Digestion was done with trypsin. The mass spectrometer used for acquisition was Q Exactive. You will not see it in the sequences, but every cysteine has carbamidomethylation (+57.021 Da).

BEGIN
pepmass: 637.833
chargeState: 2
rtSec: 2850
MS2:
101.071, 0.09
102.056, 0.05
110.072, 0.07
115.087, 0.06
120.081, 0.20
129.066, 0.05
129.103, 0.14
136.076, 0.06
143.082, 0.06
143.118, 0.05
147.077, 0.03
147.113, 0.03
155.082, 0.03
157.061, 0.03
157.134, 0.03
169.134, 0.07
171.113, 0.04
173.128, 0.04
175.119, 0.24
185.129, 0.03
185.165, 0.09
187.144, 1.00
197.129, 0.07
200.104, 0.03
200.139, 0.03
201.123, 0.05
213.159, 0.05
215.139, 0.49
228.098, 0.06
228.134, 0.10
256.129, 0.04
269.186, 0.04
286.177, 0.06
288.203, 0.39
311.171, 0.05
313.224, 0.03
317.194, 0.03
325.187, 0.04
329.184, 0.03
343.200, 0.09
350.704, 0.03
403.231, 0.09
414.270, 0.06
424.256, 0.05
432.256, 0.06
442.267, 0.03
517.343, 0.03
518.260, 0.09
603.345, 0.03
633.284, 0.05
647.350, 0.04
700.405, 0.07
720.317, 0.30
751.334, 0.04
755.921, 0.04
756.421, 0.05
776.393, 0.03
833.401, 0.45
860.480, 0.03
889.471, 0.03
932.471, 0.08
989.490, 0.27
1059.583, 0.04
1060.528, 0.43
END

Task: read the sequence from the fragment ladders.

The precursor at m/z 637.833, charge 2+, has a neutral mass of 1273.651 Da.

y series, reading in from the C-terminus, initial value water plus a proton (19.018):
y1 175.119: +156.101 = R
y2 288.203: +113.084 = L/I
y3 403.231: +115.028 = D
y4 518.260: +115.029 = D
y5 633.284: +115.024 = D
y6 720.317: +87.033 = S
y7 833.401: +113.084 = L/I
y8 932.471: +99.070 = V
y9 989.490: +57.019 = G
y10 1060.528: +71.038 = A
The whole peptide (MH+) lies 214.13 above the last y ion, matching a gap, perhaps L/I + T

In the b series, reading runs from the N-terminus and begins at a proton (1.007):
b2 215.139: +214.132 = a gap, perhaps L/I + T
b3 286.177: +71.038 = A
b4 343.200: +57.023 = G
b5 442.267: +99.067 = V

Result: <214.132>AGVLSDDDLR, incomplete where a mass is shown. Any L could be I.

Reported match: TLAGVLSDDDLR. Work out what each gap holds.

- TL: calculated 214.132, observed 214.132
Whole peptide: calculated 1273.651 Da, measured 1273.651.

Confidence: 0.99
Labelled peaks:
101.07 internal AG-28
129.07 internal AG
157.13 internal LA-28
173.13 internal LS-28
175.12 y1
185.13 internal LA
185.17 internal VL-28
187.14 a2
197.13 b2-18
201.12 internal LS
213.16 internal VL
215.14 b2
228.13 internal AGV
286.18 b3
288.20 y2
325.19 b4-18
343.20 b4
403.23 y3
414.27 a5
424.26 b5-18
442.27 b5
518.26 y4
633.28 y5
720.32 y6
833.40 y7
932.47 y8
989.49 y9
1060.53 y10